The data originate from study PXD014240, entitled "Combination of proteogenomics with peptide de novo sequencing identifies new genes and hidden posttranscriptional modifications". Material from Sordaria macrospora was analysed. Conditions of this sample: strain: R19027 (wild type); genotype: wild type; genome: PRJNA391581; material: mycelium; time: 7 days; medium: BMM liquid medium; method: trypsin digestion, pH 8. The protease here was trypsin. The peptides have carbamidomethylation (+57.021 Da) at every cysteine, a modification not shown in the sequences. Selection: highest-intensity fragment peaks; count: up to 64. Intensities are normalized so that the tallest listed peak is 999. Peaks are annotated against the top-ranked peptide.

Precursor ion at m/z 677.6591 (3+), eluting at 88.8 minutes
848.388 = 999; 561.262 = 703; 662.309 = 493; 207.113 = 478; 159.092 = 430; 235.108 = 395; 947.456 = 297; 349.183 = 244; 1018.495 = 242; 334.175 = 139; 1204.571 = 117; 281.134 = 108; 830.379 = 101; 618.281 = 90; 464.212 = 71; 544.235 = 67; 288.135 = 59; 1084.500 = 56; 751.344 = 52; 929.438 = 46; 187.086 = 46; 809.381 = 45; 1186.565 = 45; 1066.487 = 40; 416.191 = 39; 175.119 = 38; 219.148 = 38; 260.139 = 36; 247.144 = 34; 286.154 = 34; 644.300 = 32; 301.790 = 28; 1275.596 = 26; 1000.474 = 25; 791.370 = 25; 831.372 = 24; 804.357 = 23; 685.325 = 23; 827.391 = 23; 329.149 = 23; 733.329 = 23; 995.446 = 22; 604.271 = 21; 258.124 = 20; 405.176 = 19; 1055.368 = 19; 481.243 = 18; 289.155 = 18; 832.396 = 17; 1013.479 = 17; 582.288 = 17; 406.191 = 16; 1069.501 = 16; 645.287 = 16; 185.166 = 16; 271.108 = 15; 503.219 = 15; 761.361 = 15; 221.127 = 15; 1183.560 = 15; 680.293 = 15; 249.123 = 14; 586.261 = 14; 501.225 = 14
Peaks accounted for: 159.092 = Imm-W, 175.119 = y1, 207.113 = a2, 219.148 = FV-CO internal, 221.127 = FT-CO internal, 235.108 = b2, 247.144 = FV internal, 249.123 = FT internal, 258.124 = AW internal, 260.139 = WT-CO internal, 281.134 = y5++, 286.154 = VW internal, 288.135 = WT internal, 334.175 = b3, 349.183 = y3, 416.191 = y7-NH3++, 464.212 = y4, 481.243 = b4, 544.235 = y5-NH3, 561.262 = y5, 582.288 = b5, 644.300 = y6-H2O, 645.287 = y6-NH3, 662.309 = y6, 809.381 = b8-H2O, 827.391 = b8, 830.379 = y7-H2O, 831.372 = y7-NH3, 848.388 = y7, 929.438 = y8-H2O, 947.456 = y8, 1000.474 = y9-H2O, 1013.479 = b9, 1018.495 = y9, 1066.487 = b10-H2O, 1084.500 = b10, 1183.560 = b11, 1186.565 = y10-H2O, 1204.571 = y10, 1275.596 = y11
First choice: SFVFTSSAWAVWTPDSSR 99%
Modifications: none
Molecular formula: C94H131N23O28
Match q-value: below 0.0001
Protein match: NAD-dependent epimerase/dehydratase domain-containing protein (SMACR_06898, A0A8S8ZZ93)
Protein positions: 146-163
Stretches of unproven order: S1-F2